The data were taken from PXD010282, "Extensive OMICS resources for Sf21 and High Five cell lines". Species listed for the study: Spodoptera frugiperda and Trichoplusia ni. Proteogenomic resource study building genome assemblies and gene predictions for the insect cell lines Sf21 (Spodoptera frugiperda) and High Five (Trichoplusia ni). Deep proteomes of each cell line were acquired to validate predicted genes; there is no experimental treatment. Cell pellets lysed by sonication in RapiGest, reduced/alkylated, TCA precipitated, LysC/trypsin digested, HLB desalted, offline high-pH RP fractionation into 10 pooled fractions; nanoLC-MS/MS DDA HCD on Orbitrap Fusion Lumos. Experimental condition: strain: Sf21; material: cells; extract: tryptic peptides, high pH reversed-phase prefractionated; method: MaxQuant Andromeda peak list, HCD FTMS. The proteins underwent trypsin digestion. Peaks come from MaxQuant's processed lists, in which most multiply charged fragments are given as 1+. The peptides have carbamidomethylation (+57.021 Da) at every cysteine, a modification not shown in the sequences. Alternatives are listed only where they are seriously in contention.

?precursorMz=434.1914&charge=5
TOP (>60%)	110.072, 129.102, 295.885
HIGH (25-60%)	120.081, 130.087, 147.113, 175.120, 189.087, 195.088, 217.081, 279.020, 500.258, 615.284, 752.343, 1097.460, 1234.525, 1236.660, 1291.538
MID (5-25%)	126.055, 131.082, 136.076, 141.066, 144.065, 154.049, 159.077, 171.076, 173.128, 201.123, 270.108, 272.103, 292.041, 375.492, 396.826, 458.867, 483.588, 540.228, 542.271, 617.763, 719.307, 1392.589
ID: LSEGTADTTGHESEHDSHTR
ID confidence: strong, 90%
Could also be: none in contention
Formula: C85H131N29O38
Precursor neutral mass: 2165.921 Da
Stretches of unproven order: L1-S2, E3-T8, E12-E14, S17-T19
Ions assigned:
ion	m/z
Imm-H	110.07
a2+	173.13
y1+	175.12
b2+	201.12
y4+	500.26
y9-H2O++	540.23
y5+	615.28
y10++	617.76
y6+	752.34
y9+	1097.46
y10+	1234.53
y11+	1291.54
y12+	1392.59